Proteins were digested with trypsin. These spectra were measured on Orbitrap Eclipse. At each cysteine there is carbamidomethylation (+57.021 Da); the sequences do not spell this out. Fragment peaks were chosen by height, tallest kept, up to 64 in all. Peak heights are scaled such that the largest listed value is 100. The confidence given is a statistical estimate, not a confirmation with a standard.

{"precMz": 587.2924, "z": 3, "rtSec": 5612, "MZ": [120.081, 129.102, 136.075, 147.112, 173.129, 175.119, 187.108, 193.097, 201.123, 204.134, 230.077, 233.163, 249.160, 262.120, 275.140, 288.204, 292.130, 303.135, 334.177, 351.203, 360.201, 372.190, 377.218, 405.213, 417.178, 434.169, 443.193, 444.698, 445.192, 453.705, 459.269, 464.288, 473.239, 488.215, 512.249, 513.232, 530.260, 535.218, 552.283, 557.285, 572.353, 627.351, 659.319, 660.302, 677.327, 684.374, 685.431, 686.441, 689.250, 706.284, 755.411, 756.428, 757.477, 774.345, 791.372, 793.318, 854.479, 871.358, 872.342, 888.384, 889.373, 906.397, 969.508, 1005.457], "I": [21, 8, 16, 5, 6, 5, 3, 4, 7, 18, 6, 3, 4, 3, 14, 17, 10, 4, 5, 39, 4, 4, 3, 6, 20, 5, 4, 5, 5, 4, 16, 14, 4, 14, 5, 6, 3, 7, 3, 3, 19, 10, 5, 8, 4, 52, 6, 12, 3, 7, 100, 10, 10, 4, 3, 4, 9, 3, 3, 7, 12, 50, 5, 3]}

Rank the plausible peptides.
LSGNTGFNDVAGYIFGK (99%)

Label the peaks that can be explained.
  755.411 y7
  684.374 y6
  906.397 b9
  351.203 y3
  120.081 immonium F
  204.134 y2
  136.075 immonium Y
  464.288 y4
  889.373 b9-NH3
  292.130 internal-AGY
  627.351 y5
  854.479 y8
  129.102 y1-H2O
  660.302 b7-NH3
  888.384 b9-H2O
  201.123 b2
  513.232 b6-NH3
  405.213 internal-AGYI
  230.077 internal-ND
  173.129 a2
  659.319 b7-H2O
  147.112 y1
  334.177 y3-NH3
  512.249 b6-H2O
  969.508 y9
  434.169 internal-GFND
  473.239 b5
  372.190 b4
  774.345 b8-NH3
  677.327 b7
  187.108 y2-NH3
  1005.457 b10
  791.372 b8
  262.120 internal-FN
  530.260 b6

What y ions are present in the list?
y1, y2, y3, y4, y5, y6, y7, y8 and y9.

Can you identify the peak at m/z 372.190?
m/z 372.190 = b4; the first 4 residues (LSGN), charge 1+.